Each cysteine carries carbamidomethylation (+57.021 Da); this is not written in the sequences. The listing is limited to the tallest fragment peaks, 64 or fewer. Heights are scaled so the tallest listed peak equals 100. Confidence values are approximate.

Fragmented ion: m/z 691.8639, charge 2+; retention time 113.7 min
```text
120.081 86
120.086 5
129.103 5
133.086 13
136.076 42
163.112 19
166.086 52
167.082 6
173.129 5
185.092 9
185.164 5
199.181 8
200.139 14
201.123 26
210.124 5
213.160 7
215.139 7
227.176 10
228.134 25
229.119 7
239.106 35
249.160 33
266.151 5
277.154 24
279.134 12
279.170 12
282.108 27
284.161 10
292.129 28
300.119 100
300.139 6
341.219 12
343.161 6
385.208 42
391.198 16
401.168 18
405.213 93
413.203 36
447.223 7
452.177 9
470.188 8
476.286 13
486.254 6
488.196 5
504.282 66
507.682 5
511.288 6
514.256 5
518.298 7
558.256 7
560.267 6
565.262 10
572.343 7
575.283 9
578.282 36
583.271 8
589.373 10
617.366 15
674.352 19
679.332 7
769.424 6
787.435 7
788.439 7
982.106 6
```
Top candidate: LYQVISTPSDIF
How sure: secure, 99%
Elemental formula: C65H99N13O20
Calculated mass: 1381.7129 Da
Precursor mass error: +0.2 ppm
Bond coverage: 8 of 11
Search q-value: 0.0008
Protein: 5'-AMP-activated protein kinase catalytic subunit alpha-1 (PRKAA1, Q13131)
Location: 90-101
Organism: Homo sapiens
Neutral mass: 1381.713 Da
Termini: one end was not made by the enzyme
Residues whose order the peaks leave open: L1-Y2, P8-D10
Ion assignments: 300.119: PSD internal, 405.213: b3, 120.081: immonium F, 504.282: b4, 166.086: y1, 136.076: immonium Y, 578.282: y5, 413.203: PSDI internal, 249.160: a2, 292.129: YQ internal, 282.108: PSD-H2O internal, 201.123: IS internal, 228.134: QV internal, 277.154: b2, 401.168: TPSD internal, 391.198: YQV internal, 617.366: b5, 200.139: QV-CO internal, 476.286: a4, 341.219: QVI internal, 279.170: y2, 589.373: a5, 185.092: PS internal, 229.119: DI internal, 213.160: VI internal, 679.332: y6, 788.439: b7-H2O 13C, 787.435: b7-H2O, 167.082: PS-H2O internal, 560.267: y5-H2O, 185.164: VI-CO internal, 173.129: IS-CO internal

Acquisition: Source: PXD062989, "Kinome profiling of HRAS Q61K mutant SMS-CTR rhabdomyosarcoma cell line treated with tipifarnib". Biological source: Homo sapiens. Recorded for this sample: strain: SMS-CTR; material: rhabdomyosarcoma cell line; genotype: HRAS Q61K mutant; extract: multiplexed kinase inhibitor bead enrichment. Proteolysis: trypsin. MS/MS on Q Exactive HF, fragmentation by HCD.